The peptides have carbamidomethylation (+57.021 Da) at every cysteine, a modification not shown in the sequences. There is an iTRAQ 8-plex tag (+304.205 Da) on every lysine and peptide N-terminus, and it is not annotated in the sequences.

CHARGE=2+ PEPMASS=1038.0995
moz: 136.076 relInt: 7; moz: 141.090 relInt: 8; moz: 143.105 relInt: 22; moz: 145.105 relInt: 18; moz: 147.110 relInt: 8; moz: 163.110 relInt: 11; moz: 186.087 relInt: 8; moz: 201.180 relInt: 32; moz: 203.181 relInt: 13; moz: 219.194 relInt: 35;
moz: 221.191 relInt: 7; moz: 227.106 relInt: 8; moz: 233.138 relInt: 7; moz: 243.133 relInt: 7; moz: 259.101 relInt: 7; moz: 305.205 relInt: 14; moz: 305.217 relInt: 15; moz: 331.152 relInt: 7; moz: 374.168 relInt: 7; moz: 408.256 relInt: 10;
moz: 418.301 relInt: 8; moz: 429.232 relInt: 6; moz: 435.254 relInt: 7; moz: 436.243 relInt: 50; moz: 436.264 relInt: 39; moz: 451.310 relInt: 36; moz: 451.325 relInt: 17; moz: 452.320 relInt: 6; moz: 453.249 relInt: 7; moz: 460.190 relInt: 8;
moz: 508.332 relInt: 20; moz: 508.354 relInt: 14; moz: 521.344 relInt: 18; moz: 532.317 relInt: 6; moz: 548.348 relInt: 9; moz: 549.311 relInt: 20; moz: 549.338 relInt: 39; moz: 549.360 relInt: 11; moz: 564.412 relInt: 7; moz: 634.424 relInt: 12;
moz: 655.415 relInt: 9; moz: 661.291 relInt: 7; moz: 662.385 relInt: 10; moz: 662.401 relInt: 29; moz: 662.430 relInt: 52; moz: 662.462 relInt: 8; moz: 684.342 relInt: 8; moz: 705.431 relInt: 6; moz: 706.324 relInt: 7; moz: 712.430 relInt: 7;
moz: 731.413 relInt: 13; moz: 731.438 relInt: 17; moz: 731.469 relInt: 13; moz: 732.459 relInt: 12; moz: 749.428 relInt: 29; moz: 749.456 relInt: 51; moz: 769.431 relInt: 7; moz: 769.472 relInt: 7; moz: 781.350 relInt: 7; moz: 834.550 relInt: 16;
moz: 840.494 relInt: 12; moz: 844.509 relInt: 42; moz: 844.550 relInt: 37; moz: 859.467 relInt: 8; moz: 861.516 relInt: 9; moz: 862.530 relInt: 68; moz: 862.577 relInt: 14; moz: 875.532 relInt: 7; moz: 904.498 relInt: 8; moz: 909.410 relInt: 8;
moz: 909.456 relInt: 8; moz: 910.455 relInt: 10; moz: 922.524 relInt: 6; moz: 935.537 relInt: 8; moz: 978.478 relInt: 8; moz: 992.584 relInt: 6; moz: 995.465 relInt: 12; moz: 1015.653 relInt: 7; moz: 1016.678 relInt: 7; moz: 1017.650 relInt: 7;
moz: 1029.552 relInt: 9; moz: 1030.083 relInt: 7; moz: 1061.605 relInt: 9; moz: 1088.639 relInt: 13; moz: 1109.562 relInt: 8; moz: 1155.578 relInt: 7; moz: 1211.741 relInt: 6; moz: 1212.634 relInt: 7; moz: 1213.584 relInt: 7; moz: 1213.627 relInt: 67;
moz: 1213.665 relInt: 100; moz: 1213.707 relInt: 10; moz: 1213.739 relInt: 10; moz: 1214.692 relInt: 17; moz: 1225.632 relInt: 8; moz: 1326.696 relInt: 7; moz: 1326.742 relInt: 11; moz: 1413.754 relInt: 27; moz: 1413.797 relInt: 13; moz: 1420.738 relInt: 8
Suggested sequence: MLLSIPEFANFGK
Est. probability: 99%
Elemental formula: C83[13C]14H155N21[15N]2O24S | Theoretical neutral mass: 2074.1746 Da | Backbone bonds with an ion: 9 of 12 | Measured neutral mass: 2074.184 Da
Peak identities: 408.256 (a1), 451.325 (y1), 508.332 (y2), 521.344 (a2), 549.338 (b2), 634.424 (a3), 655.415 (y3), 662.430 (b3), 706.324 (internal PEFANF), 731.438 (b4-H2O), 749.456 (b4), 834.550 (a5), 840.494 (y5), 862.530 (b5), 1088.639 (b7), 1213.665 (y8), 1326.742 (y9), 1413.754 (y10)

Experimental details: Sample origin: Arachis hypogaea. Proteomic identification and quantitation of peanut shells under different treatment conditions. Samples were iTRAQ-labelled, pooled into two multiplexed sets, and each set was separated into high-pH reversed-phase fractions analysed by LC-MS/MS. Conditions of this sample: run type: fraction series; material: shell; extract: high-pH reversed-phase peptide fraction; itraq channels: mixed treatment conditions. Protein digestion was performed with trypsin. MS used: TripleTOF 5600.